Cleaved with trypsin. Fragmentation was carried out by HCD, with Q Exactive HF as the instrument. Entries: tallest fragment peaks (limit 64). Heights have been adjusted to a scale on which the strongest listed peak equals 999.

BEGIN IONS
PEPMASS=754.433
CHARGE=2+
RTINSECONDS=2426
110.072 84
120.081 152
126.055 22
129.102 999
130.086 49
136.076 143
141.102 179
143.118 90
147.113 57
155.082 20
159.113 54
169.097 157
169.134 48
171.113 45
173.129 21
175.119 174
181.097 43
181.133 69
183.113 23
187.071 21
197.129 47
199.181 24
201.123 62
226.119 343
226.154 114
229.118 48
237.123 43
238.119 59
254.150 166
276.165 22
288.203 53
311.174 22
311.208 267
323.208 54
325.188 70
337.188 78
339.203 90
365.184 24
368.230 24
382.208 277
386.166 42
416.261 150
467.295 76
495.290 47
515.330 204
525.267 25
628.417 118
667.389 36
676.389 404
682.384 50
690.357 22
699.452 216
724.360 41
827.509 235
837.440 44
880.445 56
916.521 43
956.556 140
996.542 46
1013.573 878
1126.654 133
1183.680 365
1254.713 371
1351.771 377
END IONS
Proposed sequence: (cam)-VPAGIGEQAIVQIR [likely, 70%]; else something unlisted [long shot, 30%]
Precursor neutral mass: 1506.851 Da
Fragment matches: 129.10 a1; 1013.57 y9; 676.39 y13(2+); 1351.77 y13; 1254.71 y12; 1183.68 y11; 226.12 internal PAG; 382.21 b4; 827.51 y7; 699.45 y6; 515.33 y4; 141.10 internal PA-28; 175.12 y1; 254.15 b2; 169.10 internal PA; 416.26 y3; 956.56 y8; 1126.65 y10; 628.42 y5; 226.15 a2; 143.12 internal GI-28; 339.20 internal PAGI; 467.30 a5; 325.19 b3; 880.45 b9; 288.20 y2; 495.29 b5; 996.54 y9-17; 171.11 internal GI; 386.17 internal GEQA; 667.39 y13-18(2+); 525.27 internal PAGIGE; 187.07 internal GE